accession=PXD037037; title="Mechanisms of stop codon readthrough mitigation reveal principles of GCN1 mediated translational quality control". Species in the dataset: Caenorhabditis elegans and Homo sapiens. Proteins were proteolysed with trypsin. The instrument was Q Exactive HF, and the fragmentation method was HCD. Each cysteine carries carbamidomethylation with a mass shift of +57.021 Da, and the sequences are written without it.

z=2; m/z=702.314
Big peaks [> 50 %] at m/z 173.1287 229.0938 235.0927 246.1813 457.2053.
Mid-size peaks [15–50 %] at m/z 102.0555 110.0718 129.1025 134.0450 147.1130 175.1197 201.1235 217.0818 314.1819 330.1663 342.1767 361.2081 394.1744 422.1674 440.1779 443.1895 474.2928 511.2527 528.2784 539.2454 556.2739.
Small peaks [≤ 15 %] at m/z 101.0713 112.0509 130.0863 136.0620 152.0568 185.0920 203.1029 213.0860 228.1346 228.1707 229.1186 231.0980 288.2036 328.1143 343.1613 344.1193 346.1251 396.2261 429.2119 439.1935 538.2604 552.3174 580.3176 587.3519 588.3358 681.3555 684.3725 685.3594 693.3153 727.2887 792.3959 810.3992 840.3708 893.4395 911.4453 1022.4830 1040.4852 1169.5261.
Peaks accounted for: 173.1287 [a2], 235.0927 [y2], 201.1235 [b2], 134.0450 [y1], 102.0555 [imm E], 217.0818 [y2-H2O], 330.1663 [b3], 110.0718 [imm H], 1169.5261 [b10], 1040.4852 [b9], 1022.4830 [b9-H2O], 693.3153 [precursor-H2O^2], 810.3992 [b7], 893.4395 [b8-H2O], 681.3555 [b6], 792.3959 [b7-H2O], 911.4453 [b8], 346.1251 [y3-H2O]
Peptide: TVEIHTETEETD [confident]
Molecular formula: C57H90N14O27
Bonds covered: 8 of 11
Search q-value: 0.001
Taxon: Caenorhabditis elegans
Termini: one end was not made by the enzyme
Order not fixed by the main ion series: T1-V2, I4-T6